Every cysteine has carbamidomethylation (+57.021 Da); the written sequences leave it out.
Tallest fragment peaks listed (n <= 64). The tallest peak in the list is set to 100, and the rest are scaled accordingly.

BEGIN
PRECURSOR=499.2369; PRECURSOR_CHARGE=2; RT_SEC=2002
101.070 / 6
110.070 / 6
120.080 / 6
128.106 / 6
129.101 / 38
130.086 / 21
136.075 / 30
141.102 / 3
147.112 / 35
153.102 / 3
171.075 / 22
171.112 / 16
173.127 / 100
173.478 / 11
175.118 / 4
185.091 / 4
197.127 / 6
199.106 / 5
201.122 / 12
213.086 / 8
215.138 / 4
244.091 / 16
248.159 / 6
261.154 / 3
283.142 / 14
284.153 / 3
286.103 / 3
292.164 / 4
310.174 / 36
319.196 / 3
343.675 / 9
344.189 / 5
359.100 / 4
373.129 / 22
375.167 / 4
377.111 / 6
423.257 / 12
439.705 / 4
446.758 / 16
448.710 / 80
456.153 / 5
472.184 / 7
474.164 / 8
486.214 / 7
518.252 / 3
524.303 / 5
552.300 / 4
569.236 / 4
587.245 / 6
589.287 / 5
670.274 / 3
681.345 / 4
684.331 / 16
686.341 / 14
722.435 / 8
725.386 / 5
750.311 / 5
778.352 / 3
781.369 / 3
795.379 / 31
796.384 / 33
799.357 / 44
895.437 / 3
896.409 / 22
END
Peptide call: TPDCTLYK 99%
Modified residues: only the fixed ones | Chemical formula: C43H68N10O15S | Theoretical neutral mass: 996.4586 Da | Mass error: +0.6 ppm | Backbone bonds with an ion: 7 of 7 | Observed mass: 996.459 Da | Residues whose order the peaks leave open: none
Marked peaks: 129.101 (y(1)-H2O+) | 130.086 (y(1)-NH3+) | 136.075 (immonium Y) | 147.112 (y(1)+) | 171.112 (a(2)+) | 185.091 (int. PD-CO) | 197.127 (int. TL-H2O) | 199.106 (b(2)+) | 213.086 (int. PD) | 215.138 (int. TL) | 292.164 (y(2)-H2O+) | 310.174 (y(2)+) | 359.100 (int. DCT-H2O) | 375.167 (int. CTL) | 377.111 (int. DCT) | 423.257 (y(3)+) | 439.705 (y(7)-H2O++) | 448.710 (y(7)++) | 456.153 (b(4)-H2O+) | 474.164 (b(4)+) | 524.303 (y(4)+) | 587.245 (int. PDCTL) | 684.331 (y(5)+) | 750.311 (int. PDCTLY) | 799.357 (y(6)+) | 896.409 (y(7)+)

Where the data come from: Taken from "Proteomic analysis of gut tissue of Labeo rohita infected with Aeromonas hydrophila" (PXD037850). This sample is of Labeo rohita origin. The sample: material: intestine tissue; treatment: vehicle (PBS injection); time: 48 hours post infection. Digested with trypsin. Acquisition: HCD on Orbitrap Fusion.